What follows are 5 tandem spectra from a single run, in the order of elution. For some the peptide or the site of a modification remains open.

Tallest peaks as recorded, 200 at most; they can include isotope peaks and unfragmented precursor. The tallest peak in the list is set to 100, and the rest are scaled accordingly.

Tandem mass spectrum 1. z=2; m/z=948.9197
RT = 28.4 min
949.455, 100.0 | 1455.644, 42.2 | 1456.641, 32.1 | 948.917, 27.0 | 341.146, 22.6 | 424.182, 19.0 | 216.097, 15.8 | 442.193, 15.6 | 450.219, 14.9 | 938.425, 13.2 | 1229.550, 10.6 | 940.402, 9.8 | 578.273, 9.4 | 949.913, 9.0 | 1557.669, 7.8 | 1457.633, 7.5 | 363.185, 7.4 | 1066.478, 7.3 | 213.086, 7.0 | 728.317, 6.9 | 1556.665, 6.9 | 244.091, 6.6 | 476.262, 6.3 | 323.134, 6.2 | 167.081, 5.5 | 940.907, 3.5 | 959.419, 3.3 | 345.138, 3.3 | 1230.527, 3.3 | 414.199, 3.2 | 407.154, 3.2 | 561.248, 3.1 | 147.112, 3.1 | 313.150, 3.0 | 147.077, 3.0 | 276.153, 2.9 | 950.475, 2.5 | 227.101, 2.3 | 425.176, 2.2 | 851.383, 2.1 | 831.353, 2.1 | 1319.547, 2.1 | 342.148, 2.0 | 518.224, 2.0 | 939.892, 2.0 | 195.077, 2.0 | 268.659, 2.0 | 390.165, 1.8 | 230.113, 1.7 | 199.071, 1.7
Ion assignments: 147.112 y(1) +K, 276.153 y(2) +E, 363.185 y(3) +S, 450.219 y(4) +S, 578.273 y(5) +Q, 851.383 y(7) +C[Carbamidomethyl]I, 938.425 y(8) +S, 1066.478 y(9) +Q, 1229.550 y(10) +Y, 1455.644 y(12) +PE, 728.317 y(12)(2+), 1556.665 y(13) +T, 213.086 b(2) +PN[Deamidated], 341.146 b(3) +Q, 442.193 b(4) +T, 831.353 b(7) +PEY, 959.419 b(8) +Q, 1319.547 b(11) +SC[Carbamidomethyl]I, 561.248 y(5)-NH3, 195.077 b(2)-H2O, 323.134 b(3)-H2O, 424.182 b(4)-H2O, 313.150 a(3), 414.199 a(4), 939.892 prec-H2O(2+), 940.402 prec-NH3(2+), 948.917 prec(2+), 216.097 int. QS, 227.101 int. PE, 230.113 int. QT, 244.091 int. N[Deamidated]Q, 345.138 int. N[Deamidated]QT, 390.165 int. PEY, 518.224 int. PEYQ, 342.148 b(3)+i, 940.907 prec-NH3(2+)+i, 1456.641 y(12)+i, 1457.633 y(12)+2i, 1557.669 y(13)+i
Best match: PN[Deamidated]QTPEYQSC[Carbamidomethyl]IQSSEK [confident, 98%]
Modified residues: deamidation on N2 and carbamidomethylation on C10 | Monoisotopic mass: 1895.8207 Da | Intensity explained: 71% | Neutral mass: 1895.825 Da

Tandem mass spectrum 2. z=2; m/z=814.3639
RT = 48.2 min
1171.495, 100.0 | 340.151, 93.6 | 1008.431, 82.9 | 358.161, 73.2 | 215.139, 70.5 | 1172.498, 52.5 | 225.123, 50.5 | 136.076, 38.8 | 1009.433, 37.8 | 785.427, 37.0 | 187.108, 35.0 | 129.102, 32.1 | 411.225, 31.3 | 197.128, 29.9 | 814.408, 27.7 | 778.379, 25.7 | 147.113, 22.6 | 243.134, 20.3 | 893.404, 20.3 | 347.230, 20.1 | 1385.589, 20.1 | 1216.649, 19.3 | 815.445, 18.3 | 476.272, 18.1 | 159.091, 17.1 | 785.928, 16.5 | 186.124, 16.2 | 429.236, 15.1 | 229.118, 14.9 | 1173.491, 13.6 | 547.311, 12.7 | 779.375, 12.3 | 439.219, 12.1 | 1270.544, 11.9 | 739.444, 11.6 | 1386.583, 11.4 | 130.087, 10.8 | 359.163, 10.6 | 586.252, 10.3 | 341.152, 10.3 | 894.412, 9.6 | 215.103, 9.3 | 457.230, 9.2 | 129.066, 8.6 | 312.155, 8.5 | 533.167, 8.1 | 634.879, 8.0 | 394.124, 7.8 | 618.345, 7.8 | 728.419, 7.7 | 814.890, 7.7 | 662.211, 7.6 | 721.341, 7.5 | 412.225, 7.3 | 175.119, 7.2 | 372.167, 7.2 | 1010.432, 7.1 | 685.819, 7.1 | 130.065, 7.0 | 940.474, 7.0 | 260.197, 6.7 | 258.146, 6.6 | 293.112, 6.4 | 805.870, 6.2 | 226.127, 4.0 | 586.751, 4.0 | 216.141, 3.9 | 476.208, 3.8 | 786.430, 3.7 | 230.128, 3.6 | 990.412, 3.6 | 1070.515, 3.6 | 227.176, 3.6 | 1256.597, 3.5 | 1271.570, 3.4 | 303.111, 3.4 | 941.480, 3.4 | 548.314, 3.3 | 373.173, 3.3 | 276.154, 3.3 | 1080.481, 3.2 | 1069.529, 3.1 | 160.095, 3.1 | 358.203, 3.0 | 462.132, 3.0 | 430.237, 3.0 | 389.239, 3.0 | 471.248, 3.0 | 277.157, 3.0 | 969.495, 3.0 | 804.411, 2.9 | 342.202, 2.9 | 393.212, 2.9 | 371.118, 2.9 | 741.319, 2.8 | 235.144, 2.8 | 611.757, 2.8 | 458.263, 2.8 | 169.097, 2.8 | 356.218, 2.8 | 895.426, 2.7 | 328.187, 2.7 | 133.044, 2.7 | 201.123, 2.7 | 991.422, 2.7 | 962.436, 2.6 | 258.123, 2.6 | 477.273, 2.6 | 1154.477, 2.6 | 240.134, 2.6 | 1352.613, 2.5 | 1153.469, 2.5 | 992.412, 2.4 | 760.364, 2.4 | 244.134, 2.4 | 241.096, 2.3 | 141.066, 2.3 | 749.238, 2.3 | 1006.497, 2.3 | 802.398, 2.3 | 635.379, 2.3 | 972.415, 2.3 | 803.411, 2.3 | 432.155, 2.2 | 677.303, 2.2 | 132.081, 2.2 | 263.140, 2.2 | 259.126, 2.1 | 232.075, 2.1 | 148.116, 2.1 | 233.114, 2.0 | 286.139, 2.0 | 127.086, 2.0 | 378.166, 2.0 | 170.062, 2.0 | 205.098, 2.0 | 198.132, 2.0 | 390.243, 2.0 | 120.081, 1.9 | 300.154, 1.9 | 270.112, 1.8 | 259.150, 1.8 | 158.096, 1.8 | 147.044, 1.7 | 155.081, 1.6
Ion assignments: 147.113 y(1) +K, 260.197 y(2) +L, 347.230 y(3) +S, 476.272 y(4) +E, 547.311 y(5) +A, 618.345 y(6) +A, 778.379 y(7) +C[Carbamidomethyl], 893.404 y(8) +D, 1008.431 y(9) +N[Deamidated], 1171.495 y(10) +Y, 586.252 y(10)(2+), 1385.589 y(12) +DV, 243.134 b(2) +EL, 358.161 b(3) +D, 457.230 b(4) +V, 129.102 y(1)-H2O, 130.087 y(1)-NH3, 458.263 y(4)-H2O, 760.364 y(7)-H2O, 990.412 y(9)-H2O, 1154.477 y(10)-NH3, 225.123 b(2)-H2O, 340.151 b(3)-H2O, 439.219 b(4)-H2O, 215.139 a(2), 429.236 a(4), 187.108 int. DV-CO, 201.123 int. SL, 215.103 int. DV, 229.118 int. LD, 232.075 int. C[Carbamidomethyl]A, 235.144 int. VY-CO, 263.140 int. VY, 303.111 int. C[Carbamidomethyl]AA, 328.187 int. LDV, 378.166 int. DVY, 394.124 int. YN[Deamidated]D, 432.155 int. C[Carbamidomethyl]AAE, 462.132 int. N[Deamidated]DC[Carbamidomethyl]A, 133.044 immonium C(cam), 136.076 immonium Y, 148.116 y(1)+i, 216.141 a(2)+i, 226.127 b(2)-H2O+i, 341.152 b(3)-H2O+i, 359.163 b(3)+i, 430.237 a(4)+i, 477.273 y(4)+i, 548.314 y(5)+i, 586.751 y(10)(2+)+i, 779.375 y(7)+i, 894.412 y(8)+i, 991.422 y(9)-H2O+i, 1009.433 y(9)+i, 1010.432 y(9)+2i, 1172.498 y(10)+i, 1386.583 y(12)+i
Best match: ELDVYN[Deamidated]DC[Carbamidomethyl]AAESLK [confident, 99%]
Modified residues: deamidation on N6 and carbamidomethylation on C8 | Monoisotopic mass: 1626.7083 Da | Intensity explained: 67% | Neutral mass: 1626.713 Da

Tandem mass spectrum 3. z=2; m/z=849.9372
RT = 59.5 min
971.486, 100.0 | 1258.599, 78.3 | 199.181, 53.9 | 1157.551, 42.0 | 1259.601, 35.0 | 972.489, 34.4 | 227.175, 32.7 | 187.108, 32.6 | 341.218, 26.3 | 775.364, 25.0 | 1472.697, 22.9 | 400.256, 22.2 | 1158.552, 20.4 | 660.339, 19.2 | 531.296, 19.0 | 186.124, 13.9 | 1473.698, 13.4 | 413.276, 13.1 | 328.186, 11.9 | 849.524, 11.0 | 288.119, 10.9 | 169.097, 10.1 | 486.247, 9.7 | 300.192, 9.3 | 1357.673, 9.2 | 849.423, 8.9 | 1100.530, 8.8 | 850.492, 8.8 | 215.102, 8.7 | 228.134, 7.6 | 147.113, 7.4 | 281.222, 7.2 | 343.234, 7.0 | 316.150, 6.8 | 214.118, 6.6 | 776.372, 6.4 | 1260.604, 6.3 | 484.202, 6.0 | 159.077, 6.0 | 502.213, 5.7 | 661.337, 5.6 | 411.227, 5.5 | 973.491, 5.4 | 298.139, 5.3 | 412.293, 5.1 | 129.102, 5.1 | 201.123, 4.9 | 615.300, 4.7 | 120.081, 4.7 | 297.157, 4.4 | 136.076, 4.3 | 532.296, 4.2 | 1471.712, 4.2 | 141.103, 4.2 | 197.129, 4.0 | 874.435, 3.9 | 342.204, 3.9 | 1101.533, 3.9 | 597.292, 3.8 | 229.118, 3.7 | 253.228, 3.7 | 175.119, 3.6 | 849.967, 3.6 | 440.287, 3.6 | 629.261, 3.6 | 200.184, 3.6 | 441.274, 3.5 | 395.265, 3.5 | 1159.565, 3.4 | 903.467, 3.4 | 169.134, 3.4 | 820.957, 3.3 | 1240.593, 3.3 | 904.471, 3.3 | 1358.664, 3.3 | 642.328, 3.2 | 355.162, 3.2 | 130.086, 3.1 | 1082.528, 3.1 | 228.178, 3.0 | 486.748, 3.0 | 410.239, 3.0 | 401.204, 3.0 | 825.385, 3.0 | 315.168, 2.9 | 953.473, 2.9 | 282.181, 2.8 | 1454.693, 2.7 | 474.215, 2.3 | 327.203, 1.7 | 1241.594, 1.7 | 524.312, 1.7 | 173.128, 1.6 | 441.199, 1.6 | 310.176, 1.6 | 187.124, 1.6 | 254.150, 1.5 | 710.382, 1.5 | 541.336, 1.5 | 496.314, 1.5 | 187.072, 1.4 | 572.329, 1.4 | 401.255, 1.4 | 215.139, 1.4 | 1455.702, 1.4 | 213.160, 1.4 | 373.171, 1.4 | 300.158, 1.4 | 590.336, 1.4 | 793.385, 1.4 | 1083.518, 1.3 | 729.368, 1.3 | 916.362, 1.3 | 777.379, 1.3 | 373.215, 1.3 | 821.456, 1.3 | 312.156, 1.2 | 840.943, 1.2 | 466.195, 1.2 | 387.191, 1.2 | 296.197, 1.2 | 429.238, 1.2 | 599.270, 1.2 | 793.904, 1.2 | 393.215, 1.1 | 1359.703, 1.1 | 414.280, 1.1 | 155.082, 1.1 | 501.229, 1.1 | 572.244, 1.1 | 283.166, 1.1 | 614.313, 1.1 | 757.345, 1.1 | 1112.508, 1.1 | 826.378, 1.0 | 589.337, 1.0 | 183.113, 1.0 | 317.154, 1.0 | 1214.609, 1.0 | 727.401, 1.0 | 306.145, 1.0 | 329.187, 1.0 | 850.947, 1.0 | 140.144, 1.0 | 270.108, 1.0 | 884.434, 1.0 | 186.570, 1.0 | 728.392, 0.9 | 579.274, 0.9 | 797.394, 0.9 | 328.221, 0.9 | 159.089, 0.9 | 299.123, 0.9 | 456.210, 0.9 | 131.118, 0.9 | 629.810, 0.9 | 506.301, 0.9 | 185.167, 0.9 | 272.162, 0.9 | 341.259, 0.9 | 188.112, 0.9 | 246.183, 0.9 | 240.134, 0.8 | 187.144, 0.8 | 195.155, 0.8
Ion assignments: 147.113 y(1) +K, 246.183 y(2) +V, 343.234 y(3) +P, 400.256 y(4) +G, 531.296 y(5) +M, 660.339 y(6) +E, 775.364 y(7) +D, 874.435 y(8) +V, 971.486 y(9) +P, 486.247 y(9)(2+), 1100.530 y(10) +E, 1157.551 y(11) +G, 579.274 y(11)(2+), 1258.599 y(12) +T, 1357.673 y(13) +V, 1471.712 y(14) +N, 227.175 b(2) +IL, 341.218 b(3) +N, 440.287 b(4) +V, 541.336 b(5) +T, 727.401 b(7) +GE, 129.102 y(1)-H2O, 130.086 y(1)-NH3, 642.328 y(6)-H2O, 953.473 y(9)-H2O, 1082.528 y(10)-H2O, 1240.593 y(12)-H2O, 1454.693 y(14)-NH3, 524.312 b(5)-NH3, 199.181 a(2), 412.293 a(4), 155.082 int. GP, 159.077 int. TG, 169.134 int. PV-CO, 173.128 int. VT-CO, 183.113 int. VT-H2O, 186.124 int. NV-CO, 187.072 int. GE, 187.108 int. VD-CO, 197.129 int. PV, 201.123 int. VT, 214.118 int. NV, 215.102 int. VD, 228.134 int. LN, 254.150 int. GPV, 270.108 int. TGE-H2O, 288.119 int. TGE, 297.157 int. NVT-H2O, 312.156 int. PVD, 315.168 int. NVT, 327.203 int. LNV, 441.199 int. EPVD, 629.261 int. PVDEMG, 188.112 int. VD-CO+i, 200.184 a(2)+i, 228.178 b(2)+i, 486.748 y(9)(2+)+i, 532.296 y(5)+i, 661.337 y(6)+i, 776.372 y(7)+i, 777.379 y(7)+2i, 972.489 y(9)+i, 973.491 y(9)+2i, 1101.533 y(10)+i, 1158.552 y(11)+i, 1159.565 y(11)+2i, 1241.594 y(12)-H2O+i, 1259.601 y(12)+i, 1260.604 y(12)+2i, 1455.702 y(14)-NH3+i
Best match: ILNVTGEPVDEMGPVK with an M+1 precursor [tentative, 50%]; ILN[Deamidated]VTGEPVDEMGPVK [doubtful, 35%]
Neutral mass: 1697.860 Da (M+1 peak)

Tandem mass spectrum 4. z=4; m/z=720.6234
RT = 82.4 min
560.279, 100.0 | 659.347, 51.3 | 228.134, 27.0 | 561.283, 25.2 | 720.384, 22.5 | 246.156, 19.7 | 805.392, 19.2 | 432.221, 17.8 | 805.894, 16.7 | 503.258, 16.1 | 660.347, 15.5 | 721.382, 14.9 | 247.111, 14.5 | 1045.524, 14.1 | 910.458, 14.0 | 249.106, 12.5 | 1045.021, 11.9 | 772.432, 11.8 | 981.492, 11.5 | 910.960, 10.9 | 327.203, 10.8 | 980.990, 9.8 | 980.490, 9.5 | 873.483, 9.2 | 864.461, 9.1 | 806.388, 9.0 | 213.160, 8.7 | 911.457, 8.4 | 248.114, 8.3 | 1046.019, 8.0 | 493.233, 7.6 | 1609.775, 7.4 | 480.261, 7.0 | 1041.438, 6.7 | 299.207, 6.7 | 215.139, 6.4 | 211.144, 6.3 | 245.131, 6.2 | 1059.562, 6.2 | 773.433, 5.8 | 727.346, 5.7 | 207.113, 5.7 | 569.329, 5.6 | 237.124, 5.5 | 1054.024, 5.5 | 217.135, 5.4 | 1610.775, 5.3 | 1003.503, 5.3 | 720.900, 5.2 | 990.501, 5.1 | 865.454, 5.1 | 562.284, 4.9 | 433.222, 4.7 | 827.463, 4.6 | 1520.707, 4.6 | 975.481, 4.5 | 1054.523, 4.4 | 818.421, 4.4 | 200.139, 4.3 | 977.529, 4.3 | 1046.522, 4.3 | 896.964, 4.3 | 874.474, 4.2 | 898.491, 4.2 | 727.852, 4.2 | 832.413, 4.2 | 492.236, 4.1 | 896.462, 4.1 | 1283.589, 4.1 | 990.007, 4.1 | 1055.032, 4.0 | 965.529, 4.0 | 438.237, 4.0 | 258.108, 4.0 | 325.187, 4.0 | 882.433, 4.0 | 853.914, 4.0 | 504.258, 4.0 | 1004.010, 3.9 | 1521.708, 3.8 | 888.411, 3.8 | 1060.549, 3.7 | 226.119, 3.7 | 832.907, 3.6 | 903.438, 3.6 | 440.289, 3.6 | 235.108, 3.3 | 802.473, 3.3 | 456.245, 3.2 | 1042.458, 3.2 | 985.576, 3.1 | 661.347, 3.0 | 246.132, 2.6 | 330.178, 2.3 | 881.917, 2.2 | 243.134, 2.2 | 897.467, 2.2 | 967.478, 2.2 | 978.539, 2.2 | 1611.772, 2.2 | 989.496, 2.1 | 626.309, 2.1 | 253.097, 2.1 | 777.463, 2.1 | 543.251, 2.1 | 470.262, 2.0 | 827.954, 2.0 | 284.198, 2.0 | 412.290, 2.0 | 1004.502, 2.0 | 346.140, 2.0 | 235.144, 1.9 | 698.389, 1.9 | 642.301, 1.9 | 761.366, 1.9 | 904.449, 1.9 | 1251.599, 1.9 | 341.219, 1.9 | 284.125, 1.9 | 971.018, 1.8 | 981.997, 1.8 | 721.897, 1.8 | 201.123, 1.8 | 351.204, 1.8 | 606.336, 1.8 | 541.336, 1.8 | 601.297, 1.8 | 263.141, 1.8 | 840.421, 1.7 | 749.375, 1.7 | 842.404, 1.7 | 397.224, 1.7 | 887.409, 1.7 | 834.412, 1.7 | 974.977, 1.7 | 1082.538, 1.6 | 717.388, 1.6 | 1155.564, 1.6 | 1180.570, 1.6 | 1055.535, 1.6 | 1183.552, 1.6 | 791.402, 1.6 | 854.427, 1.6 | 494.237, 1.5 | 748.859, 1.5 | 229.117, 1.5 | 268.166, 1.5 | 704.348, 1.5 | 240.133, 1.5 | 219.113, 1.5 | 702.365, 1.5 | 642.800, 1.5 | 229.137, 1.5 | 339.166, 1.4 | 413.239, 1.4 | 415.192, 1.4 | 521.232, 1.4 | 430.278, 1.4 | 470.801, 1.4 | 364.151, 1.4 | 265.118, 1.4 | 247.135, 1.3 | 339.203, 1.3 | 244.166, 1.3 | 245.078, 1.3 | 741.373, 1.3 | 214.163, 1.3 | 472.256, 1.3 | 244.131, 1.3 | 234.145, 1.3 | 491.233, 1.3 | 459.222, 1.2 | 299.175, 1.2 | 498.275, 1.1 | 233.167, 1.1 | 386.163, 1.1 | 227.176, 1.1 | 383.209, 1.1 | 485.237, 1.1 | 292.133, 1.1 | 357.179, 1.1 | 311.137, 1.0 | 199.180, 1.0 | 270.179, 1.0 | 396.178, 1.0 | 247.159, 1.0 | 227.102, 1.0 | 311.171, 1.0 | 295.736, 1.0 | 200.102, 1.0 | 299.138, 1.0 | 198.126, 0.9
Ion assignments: 246.156 y(2) +AR, 432.221 y(4) +GE, 503.258 y(5) +A, 560.279 y(6) +G, 659.347 y(7) +V, 330.178 y(7)(2+), 772.432 y(8) +L, 873.483 y(9) +T, 1059.562 y(10) +W, 1155.564 y(20)(2+), 228.134 b(3) +GVA, 327.203 b(4) +V, 440.289 b(5) +L, 569.329 b(6) +E, 1609.775 b(14), 805.392 b(14)(2+), 853.914 b(15)(2+) +P, 910.458 b(16)(2+) +L, 1003.503 b(17)(2+) +W, 1054.024 b(18)(2+) +T, 415.192 y(4)-NH3, 543.251 y(6)-NH3, 1045.021 b(18)-H2O(2+), 200.139 a(3), 299.207 a(4), 412.290 a(5), 541.336 a(6), 211.144 int. PL, 213.160 int. VL, 215.139 int. TL, 226.119 int. QP, 227.102 int. EP, 243.134 int. LE, 258.108 int. AGE, 270.179 int. VAV, 284.198 int. AVL, 339.203 int. QPL, 341.219 int. LVGA, 397.224 int. PLW, 413.239 int. AVLE, 498.275 int. PLWT, 214.163 int. VL+i, 229.137 b(3)+i, 247.159 y(2)+i, 433.222 y(4)+i, 504.258 y(5)+i, 561.283 y(6)+i, 562.284 y(6)+2i, 660.347 y(7)+i, 661.347 y(7)+2i, 773.433 y(8)+i, 805.894 b(14)(2+)+i, 910.960 b(16)(2+)+i, 911.457 b(16)(2+)+2i, 1004.010 b(17)(2+)+i, 1045.524 b(18)-H2O(2+)+i, 1046.019 b(18)-H2O(2+)+2i, 1046.522 b(18)-H2O(2+)+3i, 1054.523 b(18)(2+)+i, 1055.032 b(18)(2+)+2i, 1055.535 b(18)(2+)+3i, 1610.775 b(14)+i, 1611.772 b(14)+2i
Best match: GVAVLEPSQHHYYQPLWTLVGAGEAR with an M+1 precursor [confident, 99%]
Modified residues: none | Monoisotopic mass: 2877.4562 Da | Intensity explained: 57% | Neutral mass: 2878.464 Da (M+1 peak)

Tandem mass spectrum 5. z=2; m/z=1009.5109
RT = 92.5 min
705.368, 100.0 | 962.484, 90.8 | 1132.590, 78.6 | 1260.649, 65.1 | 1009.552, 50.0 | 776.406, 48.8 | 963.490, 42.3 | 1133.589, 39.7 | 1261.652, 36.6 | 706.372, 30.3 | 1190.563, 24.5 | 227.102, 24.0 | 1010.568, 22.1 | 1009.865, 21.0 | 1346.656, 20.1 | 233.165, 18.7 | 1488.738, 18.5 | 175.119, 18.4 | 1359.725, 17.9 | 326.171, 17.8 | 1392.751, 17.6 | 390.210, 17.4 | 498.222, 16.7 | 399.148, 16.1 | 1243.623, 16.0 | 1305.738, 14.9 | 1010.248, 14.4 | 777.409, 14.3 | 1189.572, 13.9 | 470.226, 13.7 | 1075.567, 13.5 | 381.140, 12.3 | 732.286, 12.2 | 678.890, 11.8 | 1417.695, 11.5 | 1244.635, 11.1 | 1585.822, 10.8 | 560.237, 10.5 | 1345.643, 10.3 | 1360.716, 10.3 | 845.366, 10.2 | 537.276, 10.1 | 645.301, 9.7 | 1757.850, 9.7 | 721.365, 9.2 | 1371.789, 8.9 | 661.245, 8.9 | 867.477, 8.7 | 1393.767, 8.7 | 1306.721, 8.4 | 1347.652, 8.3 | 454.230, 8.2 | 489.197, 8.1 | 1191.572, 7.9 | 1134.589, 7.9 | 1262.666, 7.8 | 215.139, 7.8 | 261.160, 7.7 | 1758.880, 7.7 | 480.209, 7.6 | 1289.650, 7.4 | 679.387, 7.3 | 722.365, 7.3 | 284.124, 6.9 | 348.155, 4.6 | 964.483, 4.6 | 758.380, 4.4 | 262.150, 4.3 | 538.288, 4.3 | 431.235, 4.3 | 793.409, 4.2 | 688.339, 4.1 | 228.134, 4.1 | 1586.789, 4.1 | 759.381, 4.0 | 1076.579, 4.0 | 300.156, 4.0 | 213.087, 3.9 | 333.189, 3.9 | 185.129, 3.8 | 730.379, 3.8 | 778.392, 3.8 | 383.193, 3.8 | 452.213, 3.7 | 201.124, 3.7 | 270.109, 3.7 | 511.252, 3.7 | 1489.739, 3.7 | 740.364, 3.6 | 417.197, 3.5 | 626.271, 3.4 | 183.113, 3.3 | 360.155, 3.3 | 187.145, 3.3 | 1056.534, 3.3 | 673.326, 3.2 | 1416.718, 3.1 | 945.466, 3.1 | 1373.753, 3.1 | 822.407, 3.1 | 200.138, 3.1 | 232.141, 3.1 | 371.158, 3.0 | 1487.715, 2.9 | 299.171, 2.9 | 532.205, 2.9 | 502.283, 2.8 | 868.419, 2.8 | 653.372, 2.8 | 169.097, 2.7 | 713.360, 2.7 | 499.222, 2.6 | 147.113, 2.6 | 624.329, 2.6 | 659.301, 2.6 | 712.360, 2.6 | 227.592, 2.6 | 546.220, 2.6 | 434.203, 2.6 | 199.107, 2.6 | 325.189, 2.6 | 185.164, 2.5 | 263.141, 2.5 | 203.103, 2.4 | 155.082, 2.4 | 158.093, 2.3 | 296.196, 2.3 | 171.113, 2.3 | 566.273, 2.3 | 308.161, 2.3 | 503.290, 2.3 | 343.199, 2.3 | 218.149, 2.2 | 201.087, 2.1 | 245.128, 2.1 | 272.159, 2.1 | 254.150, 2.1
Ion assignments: 175.119 y(1) +R, 262.150 y(2) +S, 333.189 y(3) +A, 390.210 y(4) +G, 537.276 y(5) +F, 705.368 y(7) +PA, 776.406 y(8) +A, 962.484 y(9) +W, 1075.567 y(10) +I, 538.288 y(10)(2+), 1132.590 y(11) +G, 1260.649 y(12) +Q, 1359.725 y(13) +V, 1585.822 y(15) +PE, 793.409 y(15)(2+), 1757.850 y(17) +N[Deamidated]G, 261.160 b(2) +FL, 659.301 b(6), 758.380 b(7) +V, 1056.534 b(10) +QGI, 158.093 y(1)-NH3, 245.128 y(2)-NH3, 688.339 y(7)-NH3, 945.466 y(9)-NH3, 1243.623 y(12)-NH3, 740.364 b(7)-H2O, 868.419 b(8)-H2O, 233.165 a(2), 730.379 a(7), 155.082 int. GP, 169.097 int. AP, 171.113 int. GI, 199.107 int. PE-CO, 200.138 int. VQ-CO, 227.102 int. PE, 228.134 int. VQ, 270.109 int. N[Deamidated]GP, 284.124 int. GPE, 299.171 int. QGI, 308.161 int. PEV-H2O, 326.171 int. PEV, 383.193 int. LN[Deamidated]GP, 399.148 int. N[Deamidated]GPE, 454.230 int. PEVQ, 511.252 int. PEVQG, 706.372 y(7)+i, 759.381 b(7)+i, 777.409 y(8)+i, 963.490 y(9)+i, 1076.579 y(10)+i, 1133.589 y(11)+i, 1134.589 y(11)+2i, 1244.635 y(12)-NH3+i, 1261.652 y(12)+i, 1262.666 y(12)+2i, 1360.716 y(13)+i
Best match: FLN[Deamidated]GPEVQGIWAPAFGASR [fairly confident, 95%]
Modified residues: deamidation on N3 | Monoisotopic mass: 2017.0058 Da | Intensity explained: 60% | Neutral mass: 2017.007 Da

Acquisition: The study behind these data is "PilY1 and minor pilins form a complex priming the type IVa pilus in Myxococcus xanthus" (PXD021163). Organism: Myxococcus xanthus DK 1622. Cells lysed in 2% SLS at 95 °C, reduced (TCEP), alkylated (iodoacetamide), acetone precipitated, trypsin digested, C18 desalted; nanoLC C18 120 min gradient on Q Exactive Plus, data-dependent MS/MS, label-free quantification (iBAQ). Sample conditions: strain: DK1622 derivative. Cleavage enzyme: trypsin.